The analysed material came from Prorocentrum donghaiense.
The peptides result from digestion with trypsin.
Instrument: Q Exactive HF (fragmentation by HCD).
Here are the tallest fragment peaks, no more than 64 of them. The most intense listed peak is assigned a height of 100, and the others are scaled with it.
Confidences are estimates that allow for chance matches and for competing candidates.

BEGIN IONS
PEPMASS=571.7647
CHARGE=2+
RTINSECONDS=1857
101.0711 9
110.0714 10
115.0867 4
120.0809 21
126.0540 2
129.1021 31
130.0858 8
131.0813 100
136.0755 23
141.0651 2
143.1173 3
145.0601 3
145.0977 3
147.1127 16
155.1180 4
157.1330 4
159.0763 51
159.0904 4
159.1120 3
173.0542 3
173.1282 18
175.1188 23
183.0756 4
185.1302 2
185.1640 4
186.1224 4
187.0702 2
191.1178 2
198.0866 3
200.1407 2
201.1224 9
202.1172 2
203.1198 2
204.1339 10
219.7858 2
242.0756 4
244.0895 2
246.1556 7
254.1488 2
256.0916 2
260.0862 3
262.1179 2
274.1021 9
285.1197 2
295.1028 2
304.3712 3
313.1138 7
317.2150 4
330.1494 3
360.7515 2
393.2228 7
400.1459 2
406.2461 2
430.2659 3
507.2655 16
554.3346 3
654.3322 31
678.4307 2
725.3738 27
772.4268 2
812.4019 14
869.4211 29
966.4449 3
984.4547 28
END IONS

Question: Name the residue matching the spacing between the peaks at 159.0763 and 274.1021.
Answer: The spacing comes out at 115.0258. That corresponds to aspartate (D), residue mass 115.0269.

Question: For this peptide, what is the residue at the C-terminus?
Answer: Residue: arginine (R).

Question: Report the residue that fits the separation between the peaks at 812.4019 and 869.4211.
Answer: The difference is 57.0192, which corresponds to glycine (G), residue mass 57.0215.

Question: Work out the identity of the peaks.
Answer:
- y1, 175.12
- y2, 246.16
- y3, 393.22
- y4, 507.27
- y5, 654.33
- y6, 725.37
- y7, 812.40
- y8, 869.42
- y9, 984.45
- b2, 159.08
- b3, 274.10
- y9-H2O, 966.44
- b2-H2O, 141.07
- b3-H2O, 256.09
- b4-H2O, 313.11
- b5-H2O, 400.15
- a2, 131.08
- internal GS, 145.06
- internal DG, 173.05
- internal AD, 187.07
- internal DGS-H2O, 242.08
- internal ADG, 244.09
- internal DGS, 260.09
- internal FN, 262.12
- imm(F), 120.08

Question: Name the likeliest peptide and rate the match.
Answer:
- SADGSAFNFAR [high, 99%]

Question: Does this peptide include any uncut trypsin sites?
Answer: Missed sites: 0.

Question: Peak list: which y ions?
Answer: y1, y2, y3, y4, y5, y6, y7, y8 and y9.